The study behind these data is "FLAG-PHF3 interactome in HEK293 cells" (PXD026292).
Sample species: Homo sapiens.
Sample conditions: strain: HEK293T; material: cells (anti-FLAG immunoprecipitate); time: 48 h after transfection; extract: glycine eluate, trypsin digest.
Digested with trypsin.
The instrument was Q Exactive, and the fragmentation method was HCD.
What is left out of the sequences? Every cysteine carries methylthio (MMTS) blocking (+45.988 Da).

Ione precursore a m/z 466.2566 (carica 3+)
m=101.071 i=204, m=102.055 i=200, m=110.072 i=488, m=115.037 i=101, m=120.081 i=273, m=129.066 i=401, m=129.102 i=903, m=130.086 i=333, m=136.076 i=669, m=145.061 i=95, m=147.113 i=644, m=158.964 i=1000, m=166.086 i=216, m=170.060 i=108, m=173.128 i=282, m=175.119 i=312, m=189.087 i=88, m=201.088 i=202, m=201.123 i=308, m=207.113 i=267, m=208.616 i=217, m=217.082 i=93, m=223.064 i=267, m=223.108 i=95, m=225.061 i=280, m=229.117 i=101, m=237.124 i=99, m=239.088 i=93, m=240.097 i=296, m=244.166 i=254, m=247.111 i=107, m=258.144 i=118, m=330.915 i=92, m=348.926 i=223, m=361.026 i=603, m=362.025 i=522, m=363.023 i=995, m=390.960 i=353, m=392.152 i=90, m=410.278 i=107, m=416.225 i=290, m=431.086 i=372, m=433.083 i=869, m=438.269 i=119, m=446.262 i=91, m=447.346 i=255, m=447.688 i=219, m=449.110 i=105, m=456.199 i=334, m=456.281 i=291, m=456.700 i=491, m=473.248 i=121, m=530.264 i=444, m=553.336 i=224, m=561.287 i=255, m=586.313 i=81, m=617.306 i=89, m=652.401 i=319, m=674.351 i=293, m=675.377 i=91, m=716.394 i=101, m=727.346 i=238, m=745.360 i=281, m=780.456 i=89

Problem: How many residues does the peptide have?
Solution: 15 residues in total.

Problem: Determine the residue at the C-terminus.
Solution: Arginine (R)

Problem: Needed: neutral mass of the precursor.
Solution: The m/z less the proton mass (1.00728), all multiplied by 3, is 1395.748 Da.

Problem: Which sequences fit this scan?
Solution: KLVDPVAGSGGPGSR
Chance of being right: 99%

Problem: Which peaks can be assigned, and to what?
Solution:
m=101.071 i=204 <unassigned>, m=102.055 i=200 <unassigned>, m=110.072 i=488 <unassigned>, m=115.037 i=101 <unassigned>, m=120.081 i=273 <unassigned>, m=129.066 i=401 <unassigned>, m=129.102 i=903 <unassigned>, m=130.086 i=333 <unassigned>, m=136.076 i=669 <unassigned>, m=145.061 i=95 <unassigned>, m=147.113 i=644 <unassigned>, m=158.964 i=1000 <unassigned>, m=166.086 i=216 <unassigned>, m=170.060 i=108 <unassigned>, m=173.128 i=282 <unassigned>, m=175.119 i=312 <y1>, m=189.087 i=88 <unassigned>, m=201.088 i=202 <unassigned>, m=201.123 i=308 <unassigned>, m=207.113 i=267 <unassigned>, m=208.616 i=217 <y4(2+)>, m=217.082 i=93 <unassigned>, m=223.064 i=267 <unassigned>, m=223.108 i=95 <unassigned>, m=225.061 i=280 <unassigned>, m=229.117 i=101 <unassigned>, m=237.124 i=99 <y5(2+)>, m=239.088 i=93 <unassigned>, m=240.097 i=296 <unassigned>, m=244.166 i=254 <unassigned>, m=247.111 i=107 <unassigned>, m=258.144 i=118 <unassigned>, m=330.915 i=92 <unassigned>, m=348.926 i=223 <unassigned>, m=361.026 i=603 <unassigned>, m=362.025 i=522 <unassigned>, m=363.023 i=995 <unassigned>, m=390.960 i=353 <unassigned>, m=392.152 i=90 <unassigned>, m=410.278 i=107 <unassigned>, m=416.225 i=290 <y4>, m=431.086 i=372 <unassigned>, m=433.083 i=869 <unassigned>, m=438.269 i=119 <b4-18>, m=446.262 i=91 <unassigned>, m=447.346 i=255 <unassigned>, m=447.688 i=219 <unassigned>, m=449.110 i=105 <unassigned>, m=456.199 i=334 <unassigned>, m=456.281 i=291 <b4>, m=456.700 i=491 <unassigned>, m=473.248 i=121 <y5>, m=530.264 i=444 <y6>, m=553.336 i=224 <b5>, m=561.287 i=255 <unassigned>, m=586.313 i=81 <unassigned>, m=617.306 i=89 <y7>, m=652.401 i=319 <b6>, m=674.351 i=293 <unassigned>, m=675.377 i=91 <unassigned>, m=716.394 i=101 <unassigned>, m=727.346 i=238 <y9-18>, m=745.360 i=281 <y9>, m=780.456 i=89 <b8>

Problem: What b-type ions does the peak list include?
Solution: b4, b5, b6 and b8.

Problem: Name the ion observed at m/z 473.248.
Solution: The m/z 473.248 peak is y5, meaning the last 5 residues (GPGSR), charge 1+.

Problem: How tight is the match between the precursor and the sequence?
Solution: The expected m/z is 466.2563, making the error +0.7 ppm.

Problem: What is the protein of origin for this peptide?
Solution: CD2 antigen cytoplasmic tail-binding protein 2 (CD2BP2, O95400), residues 26 to 40.